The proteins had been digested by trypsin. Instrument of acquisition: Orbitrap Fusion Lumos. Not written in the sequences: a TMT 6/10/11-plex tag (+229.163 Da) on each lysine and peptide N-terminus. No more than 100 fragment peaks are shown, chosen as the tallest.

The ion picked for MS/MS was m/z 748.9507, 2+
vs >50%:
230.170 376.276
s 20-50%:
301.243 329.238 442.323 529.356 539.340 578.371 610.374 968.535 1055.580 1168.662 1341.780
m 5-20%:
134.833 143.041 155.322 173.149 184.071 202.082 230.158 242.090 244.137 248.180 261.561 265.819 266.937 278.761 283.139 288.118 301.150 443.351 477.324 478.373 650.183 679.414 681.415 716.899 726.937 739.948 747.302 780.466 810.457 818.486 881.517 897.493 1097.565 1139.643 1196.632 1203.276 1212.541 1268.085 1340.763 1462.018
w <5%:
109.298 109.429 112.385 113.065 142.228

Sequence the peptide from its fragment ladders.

Precursor neutral mass is 1495.887 Da (m/z 748.9507, charge state 2+).

y series, reading in from the C-terminus, initial value water plus a proton (19.018):
y1 376.276: +357.258 = K(+229.16)
y2 477.324: +101.048 = T
y3 578.371: +101.047 = T
y4 679.414: +101.043 = T
y5 780.466: +101.052 = T
y6 881.517: +101.051 = T
y7 968.535: +87.018 = S
y8 1055.580: +87.045 = S
y9 1168.662: +113.082 = L/I
Spacing between the final y ion and MH+: 328.23 = V with the terminal +229.16

The b-ion series, read from the N-terminus, with a start of 1.007 (one proton):
b1 329.238: +328.231 = V with the terminal +229.16
b2 442.323: +113.085 = L/I
b3 529.356: +87.033 = S
b(n) 818.486: +289.130 = a stretch of undetermined residues

The peptide comes out as VLSSTTTTTK, calculated mass 1495.886 Da. The mass differences alone cannot distinguish L from I.

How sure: firm, 99%
Assigned peaks: 230.170 is cleaved tag | 301.243 is a1 | 329.238 is b1 | 376.276 is y1 | 442.323 is b2 | 477.324 is y2 | 529.356 is b3 | 578.371 is y3 | 679.414 is y4 | 739.948 is precursor-H2O++ | 780.466 is y5 | 818.486 is b6 | 881.517 is y6 | 968.535 is y7 | 1055.580 is y8 | 1168.662 is y9